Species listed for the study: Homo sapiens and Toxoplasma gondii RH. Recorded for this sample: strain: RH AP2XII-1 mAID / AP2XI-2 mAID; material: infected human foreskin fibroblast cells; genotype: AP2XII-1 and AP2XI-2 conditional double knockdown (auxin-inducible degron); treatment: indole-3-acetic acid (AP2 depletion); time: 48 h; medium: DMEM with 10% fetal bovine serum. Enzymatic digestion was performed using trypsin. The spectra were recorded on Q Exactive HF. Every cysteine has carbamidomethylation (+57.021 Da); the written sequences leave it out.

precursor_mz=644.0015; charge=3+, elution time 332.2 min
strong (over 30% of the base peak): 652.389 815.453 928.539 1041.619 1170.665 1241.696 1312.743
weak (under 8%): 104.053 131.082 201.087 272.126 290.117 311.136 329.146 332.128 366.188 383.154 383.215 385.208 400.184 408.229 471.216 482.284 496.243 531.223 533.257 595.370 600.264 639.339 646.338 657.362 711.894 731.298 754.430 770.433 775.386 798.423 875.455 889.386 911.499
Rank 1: SAMAEQAAELLYGLVHAR
P(correct): 99%
Calculated mass: 1928.9778 Da | Matched intensity: 91% | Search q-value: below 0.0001 | Protein's organism: Toxoplasma gondii | Order taken from the database: S1-M3, A4-Q6, H16-R18
Fragment matches: 383.22 is y3, 482.28 is y4, 595.37 is y5, 652.39 is y6, 815.45 is y7, 408.23 is y7++, 928.54 is y8, 1041.62 is y9, 1170.67 is y10, 1241.70 is y11, 1312.74 is y12, 290.12 is b3, 366.19 is y3-NH3, 798.42 is y7-NH3, 711.89 is y13-H2O++, 131.08 is a2, 201.09 is internal-AE, 272.13 is internal-AAE, 311.14 is internal-AEQ-H2O, 329.15 is internal-AEQ, 332.13 is internal-MAE, 385.21 is internal-AAEL, 400.18 is internal-AEQA, 104.05 is immonium M